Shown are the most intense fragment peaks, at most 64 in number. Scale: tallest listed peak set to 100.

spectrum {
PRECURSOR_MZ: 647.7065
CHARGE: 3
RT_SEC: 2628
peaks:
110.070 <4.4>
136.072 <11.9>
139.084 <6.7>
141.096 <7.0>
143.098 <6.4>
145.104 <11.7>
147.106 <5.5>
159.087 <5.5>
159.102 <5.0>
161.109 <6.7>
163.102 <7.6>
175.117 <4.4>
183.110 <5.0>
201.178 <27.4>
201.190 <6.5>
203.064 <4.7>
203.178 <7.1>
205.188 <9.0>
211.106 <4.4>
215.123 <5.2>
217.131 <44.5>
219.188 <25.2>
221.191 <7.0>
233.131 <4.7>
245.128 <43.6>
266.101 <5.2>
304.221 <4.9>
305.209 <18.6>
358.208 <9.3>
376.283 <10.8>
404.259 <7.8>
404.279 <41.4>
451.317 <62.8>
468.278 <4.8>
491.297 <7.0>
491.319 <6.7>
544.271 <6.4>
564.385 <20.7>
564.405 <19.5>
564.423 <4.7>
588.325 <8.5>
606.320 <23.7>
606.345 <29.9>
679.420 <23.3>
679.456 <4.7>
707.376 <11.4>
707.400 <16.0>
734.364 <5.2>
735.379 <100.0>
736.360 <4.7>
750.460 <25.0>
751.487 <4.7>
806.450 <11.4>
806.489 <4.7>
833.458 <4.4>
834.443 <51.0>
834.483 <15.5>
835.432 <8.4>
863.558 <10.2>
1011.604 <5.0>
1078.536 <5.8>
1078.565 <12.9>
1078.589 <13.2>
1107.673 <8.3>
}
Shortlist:
1. [iTRAQ8plex]-VSDEVPFLADLK[iTRAQ8plex] [high]
Modified residues: an iTRAQ 8-plex tag on the N-terminus and an iTRAQ 8-plex tag on K12 | Elemental formula: C75[13C]14H145N19[15N]2O26 | Monoisotopic mass: 1940.1080 Da | Error: -5.3 ppm | Share of listed intensity explained: 59% | Observed mass: 1940.098 Da | Order not fixed by the main ion series: P6-F7
Assignments: 203.064 = internal SD, 217.131 = internal PF-CO, 245.128 = internal PF, 305.209 = whole tag, 376.283 = a(1), 404.279 = b(1), 451.317 = y(1), 491.319 = b(2), 544.271 = internal PFLAD, 564.405 = y(2), 588.325 = b(3)-H2O, 606.345 = b(3), 679.420 = y(3), 735.379 = b(4), 750.460 = y(4), 806.450 = a(5), 834.443 = b(5), 863.558 = y(5), 1078.565 = b(7), 1107.673 = y(7)

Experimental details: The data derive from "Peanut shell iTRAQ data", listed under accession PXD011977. The sample material stems from Arachis hypogaea. Conditions of this sample: run type: fraction series; material: shell; extract: high-pH reversed-phase peptide fraction; itraq channels: mixed treatment conditions. Enzyme used for proteolysis: trypsin. Analysis was carried out on TripleTOF 5600.